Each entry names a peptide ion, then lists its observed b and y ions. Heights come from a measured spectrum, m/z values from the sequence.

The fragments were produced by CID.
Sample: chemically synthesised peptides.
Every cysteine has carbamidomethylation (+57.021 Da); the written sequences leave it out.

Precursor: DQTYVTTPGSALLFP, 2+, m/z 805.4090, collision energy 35
244.093 33 b2
263.139 311 y2
345.140 7 b3
376.223 43 y3
489.307 120 y4
508.204 243 b4
607.272 779 b5
647.376 145 y6
704.398 81 y7
708.320 934 b6
809.368 89 b7
902.498 999 y9
906.420 16 b8
963.442 17 b9
1003.546 916 y10
1050.474 59 b10
1102.614 615 y11
1121.511 108 b11
1234.595 131 b12
1265.678 45 y12
1347.679 899 b13
1366.725 26 y13
1494.747 960 b14
1494.784 960 y14

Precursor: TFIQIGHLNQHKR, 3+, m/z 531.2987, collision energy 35
175.119 12 y1
220.640 1 y3++
249.123 130 b2
303.214 6 y2
341.691 6 y5++
362.207 27 b3
398.233 15 y6++
399.219 6 b7++
440.273 10 y3
466.762 25 y7++
490.266 19 b4
495.273 181 y8++
551.815 81 y9++
568.331 8 y4
576.812 5 b10++
603.350 18 b5
615.844 253 y10++
645.341 5 b11++
660.372 7 b6
672.386 999 y11++
682.374 10 y5
709.389 34 b12++
745.921 36 y12++
795.458 4 y6
797.430 6 b7
910.515 3 b8
932.517 1 y7
989.539 2 y8
1024.557 1 b9
1102.623 1 y9
1152.616 1 b10

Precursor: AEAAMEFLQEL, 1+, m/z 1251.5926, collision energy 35
389.203 14 y3
474.202 18 b5
502.287 13 y4
603.244 39 b6
649.356 78 y5
750.313 186 b7
778.398 66 y6
863.397 409 b8
909.439 31 y7
980.476 23 y8
991.455 373 b9
1051.513 34 y9
1120.498 999 b10
1180.555 6 y10

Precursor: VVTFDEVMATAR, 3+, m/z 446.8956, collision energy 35
174.106 4 y3++
175.119 13 y1
199.144 174 b2
209.624 6 y4++
246.156 43 y2
275.144 101 y5++
300.192 24 b3
324.679 46 y6++
347.204 83 y3
389.200 13 y7++
418.241 199 y4
447.260 1 b4
520.247 14 y9++
549.281 408 y5
562.287 999 b5
570.771 203 y10++
620.306 48 y11++
648.350 16 y6
691.330 191 b6
777.392 2 y7
790.398 160 b7
892.419 5 y8
921.439 15 b8

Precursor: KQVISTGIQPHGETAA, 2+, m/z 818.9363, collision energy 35
257.161 21 b2
262.140 10 y3
356.229 67 b3
391.182 8 y4
414.253 4 b8++
448.204 26 y5
462.233 2 y9++
469.313 219 b4
478.282 18 b9++
490.743 6 y10++
526.809 12 b10++
541.267 11 y11++
556.345 80 b5
585.263 175 y6
595.338 176 b11++
623.849 61 b12++
641.325 18 y13++
657.393 125 b6
682.315 999 y7
688.370 506 b13++
714.414 62 b7
738.894 409 b14++
754.889 148 y15++
774.412 471 b15++
810.374 35 y8
827.499 283 b8
923.458 76 y9
955.557 909 b9
980.480 335 y10
1052.610 36 b10
1081.527 261 y11
1168.559 683 y12
1189.669 213 b11
1246.690 28 b12
1281.643 334 y13
1375.733 14 b13
1380.712 226 y14
1476.781 1 b14
1508.770 49 y15
1547.818 1 b15

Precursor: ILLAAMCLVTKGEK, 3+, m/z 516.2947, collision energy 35
147.113 1 y1
167.092 1 y3++
227.175 116 b2
231.140 1 y4++
276.155 1 y2
281.663 1 y5++
331.198 2 y6++
333.177 2 y3
340.259 17 b3
411.297 12 b4
461.272 2 y4
467.755 5 y8++
482.334 8 b5
533.275 21 y9++
562.320 2 y5
568.794 55 y10++
604.312 160 y11++
613.374 2 b6
636.364 1 b12++
660.854 999 y12++
661.388 999 y6
717.396 112 y13++
773.405 8 b7
774.472 3 y7
886.489 2 b8
934.503 1 y8
1086.605 1 b10
1214.700 1 b11

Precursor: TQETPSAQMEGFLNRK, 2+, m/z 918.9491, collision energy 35
303.214 12 y2
359.156 48 b3
417.257 32 y3
460.204 70 b4
530.341 62 y4
557.257 10 b5
597.308 17 y10++
640.824 19 y11++
644.289 43 b6
677.409 51 y5
689.351 442 y12++
715.326 38 b7
734.431 340 y6
739.875 544 y13++
804.396 220 y14++
843.384 36 b8
845.896 59 b15++
863.473 147 y7
868.425 36 y15++
974.425 21 b9
994.514 246 y8
1103.467 72 b10
1122.572 181 y9
1160.489 12 b11
1193.609 129 y10
1280.642 84 y11
1307.557 23 b12
1377.694 999 y12
1420.641 24 b13
1478.742 107 y13
1534.684 7 b14
1607.785 110 y14
1690.785 12 b15
1735.843 1 y15

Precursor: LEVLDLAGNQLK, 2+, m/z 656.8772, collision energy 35
243.134 233 b2
260.197 49 y2
315.682 1 y6++
342.202 241 b3
372.224 3 y7++
388.255 69 y3
455.286 112 b4
486.280 10 y9++
502.298 169 y4
535.814 206 y10++
559.320 999 y5
570.313 218 b5
600.335 24 y11++
630.357 638 y6
683.397 235 b6
743.441 279 y7
754.435 544 b7
811.456 105 b8
858.468 592 y8
925.499 55 b9
971.552 404 y9
1053.557 113 b10
1070.620 398 y10
1166.642 256 b11
1199.663 7 y11

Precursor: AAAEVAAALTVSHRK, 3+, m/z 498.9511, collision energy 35
143.081 15 b2
147.113 3 y1
214.119 32 b3
264.156 2 y4++
303.214 2 y2
343.161 41 b4
364.214 12 y6++
420.756 9 y7++
440.273 6 y3
442.230 54 b5
456.275 28 y8++
491.793 31 y9++
513.267 15 b6
527.305 204 y4
527.312 204 y10++
576.846 280 y11++
584.304 13 b7
596.820 4 b13++
626.373 9 y5
641.367 252 y12++
655.341 9 b8
674.870 13 b14++
676.886 999 y13++
712.404 113 y14++
727.421 2 y6
768.425 3 b9
840.505 1 y7
869.473 3 b10
911.542 1 y8

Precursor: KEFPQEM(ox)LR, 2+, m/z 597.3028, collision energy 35
175.119 15 y1
258.145 71 b2
288.203 25 y2
346.673 10 y5++
380.187 3 b6++
395.200 228 y6++
405.213 299 b3
435.238 81 y3
453.705 10 b7++
468.734 329 y7++
502.266 21 b4
510.247 14 b8++
533.255 67 y8++
564.281 96 y4
630.325 21 b5
692.340 71 y5
759.367 81 b6
789.392 999 y6
906.403 24 b7
936.461 614 y7
1019.487 53 b8
1065.503 434 y8